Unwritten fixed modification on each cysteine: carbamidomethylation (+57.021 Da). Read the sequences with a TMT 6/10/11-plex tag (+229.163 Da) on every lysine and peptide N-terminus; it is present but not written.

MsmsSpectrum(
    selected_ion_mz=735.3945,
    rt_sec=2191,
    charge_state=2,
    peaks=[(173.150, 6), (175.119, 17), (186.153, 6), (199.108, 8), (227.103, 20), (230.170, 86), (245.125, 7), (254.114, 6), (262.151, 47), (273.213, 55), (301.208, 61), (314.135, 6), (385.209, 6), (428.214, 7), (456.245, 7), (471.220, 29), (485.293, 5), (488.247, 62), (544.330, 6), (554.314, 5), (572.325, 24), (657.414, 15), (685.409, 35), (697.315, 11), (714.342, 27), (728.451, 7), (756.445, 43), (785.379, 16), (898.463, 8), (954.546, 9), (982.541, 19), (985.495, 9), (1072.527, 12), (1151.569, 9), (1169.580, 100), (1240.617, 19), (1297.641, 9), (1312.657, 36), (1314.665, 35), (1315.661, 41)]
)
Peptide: APSSLAPEPESR
Est. probability: 99%
Mods: only the fixed ones
Formula: C60[13C]4H105N16[15N]O22
Calculated mass: 1468.7725 Da
Error: +1.3 ppm
Bonds covered: 9 of 11
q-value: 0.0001
Neutral mass: 1468.774 Da
Residues the ladder does not order: P7-E8, P9-E10
Peak annotations: 175.119 [y1]; 262.151 [y2]; 488.247 [y4]; 714.342 [y6]; 785.379 [y7]; 898.463 [y8]; 985.495 [y9]; 1072.527 [y10]; 1169.580 [y11]; 301.208 [b1]; 485.293 [b3]; 572.325 [b4]; 685.409 [b5]; 756.445 [b6]; 982.541 [b8]; 245.125 [y2-NH3]; 471.220 [y4-NH3]; 697.315 [y6-NH3]; 1151.569 [y11-H2O]; 554.314 [b4-H2O]; 273.213 [a1]; 544.330 [a4]; 657.414 [a5]; 728.451 [a6]; 954.546 [a8]; 199.108 [PE-CO internal]; 227.103 [PE internal]; 314.135 [PES internal]; 385.209 [PSSL internal]; 456.245 [PSSLA internal]; 230.170 [tag ion]

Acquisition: The sample under study is from Cricetulus griseus. Conditions of this sample: tmt channels: CHO-K1-IgG cells, CHL-YN-IgG cells, lung tissue (triplicates); fraction: 24. Digested with trypsin. Instrument used: Orbitrap Fusion Lumos. Fragmentation used: HCD.